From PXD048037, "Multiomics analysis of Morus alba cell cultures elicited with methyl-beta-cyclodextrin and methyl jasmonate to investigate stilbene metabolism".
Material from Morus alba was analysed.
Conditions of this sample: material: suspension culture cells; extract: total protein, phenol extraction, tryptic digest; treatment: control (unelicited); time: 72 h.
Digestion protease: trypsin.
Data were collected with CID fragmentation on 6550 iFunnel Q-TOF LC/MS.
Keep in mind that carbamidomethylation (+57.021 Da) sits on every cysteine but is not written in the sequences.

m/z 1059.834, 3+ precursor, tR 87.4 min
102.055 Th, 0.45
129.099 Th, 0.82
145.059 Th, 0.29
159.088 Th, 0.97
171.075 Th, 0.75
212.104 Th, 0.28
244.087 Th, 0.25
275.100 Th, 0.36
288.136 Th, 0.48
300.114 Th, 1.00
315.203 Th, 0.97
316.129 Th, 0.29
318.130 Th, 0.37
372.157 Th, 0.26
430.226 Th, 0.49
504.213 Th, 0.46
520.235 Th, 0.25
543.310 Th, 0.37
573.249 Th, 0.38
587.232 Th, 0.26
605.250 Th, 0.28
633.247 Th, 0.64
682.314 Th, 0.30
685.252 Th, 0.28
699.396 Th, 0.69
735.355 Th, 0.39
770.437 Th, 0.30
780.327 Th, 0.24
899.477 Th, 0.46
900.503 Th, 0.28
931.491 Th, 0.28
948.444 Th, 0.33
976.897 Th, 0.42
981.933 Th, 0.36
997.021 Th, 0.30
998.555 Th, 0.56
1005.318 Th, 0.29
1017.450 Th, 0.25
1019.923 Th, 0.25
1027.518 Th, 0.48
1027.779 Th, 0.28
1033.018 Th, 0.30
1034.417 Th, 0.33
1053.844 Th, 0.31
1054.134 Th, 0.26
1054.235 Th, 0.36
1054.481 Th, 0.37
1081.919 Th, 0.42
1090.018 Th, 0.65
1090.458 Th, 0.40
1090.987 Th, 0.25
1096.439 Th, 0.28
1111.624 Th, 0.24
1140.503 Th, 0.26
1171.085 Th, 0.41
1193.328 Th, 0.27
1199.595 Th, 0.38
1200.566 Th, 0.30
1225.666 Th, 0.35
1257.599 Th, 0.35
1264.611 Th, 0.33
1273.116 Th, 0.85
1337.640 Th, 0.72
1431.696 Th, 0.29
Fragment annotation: y(3) at 315.20; y(4) at 430.23; y(5) at 543.31; y(7) at 699.40; y(8) at 770.44; y(9) at 899.48; y(10) at 998.56; y(11) at 1111.62; y(12) at 1225.67; y(17)²⁺ at 931.49; y(18)²⁺ at 997.02; y(21)²⁺ at 1171.09; y(22)²⁺ at 1199.60; y(23)²⁺ at 1273.12; y(24)²⁺ at 1337.64; b(3) at 318.13; b(4) at 504.21; b(5) at 633.25; b(6) at 780.33; b(16)²⁺ at 976.90; b(18)²⁺ at 1090.46; y(23)-NH3²⁺ at 1264.61; b(2)-H2O at 171.08; b(3)-H2O at 300.11; b(9)-H2O at 1096.44; prec-H2O³⁺ at 1053.84; prec-NH3³⁺ at 1054.13; internal EW-CO at 288.14; internal EW at 316.13; immonium E at 102.06
Ranking: {"TSEWEFGYNAMTDKYENLVEAGVIDPAK": "99%"}
PTMs: none
Molecular formula: C142H209N33O48S
Share of listed intensity explained: 54%
Neutral mass: 3176.480 Da
Order not fixed by the main ion series: T1-E3, Y8-A10, T12-E16, G22-V23, P26-K28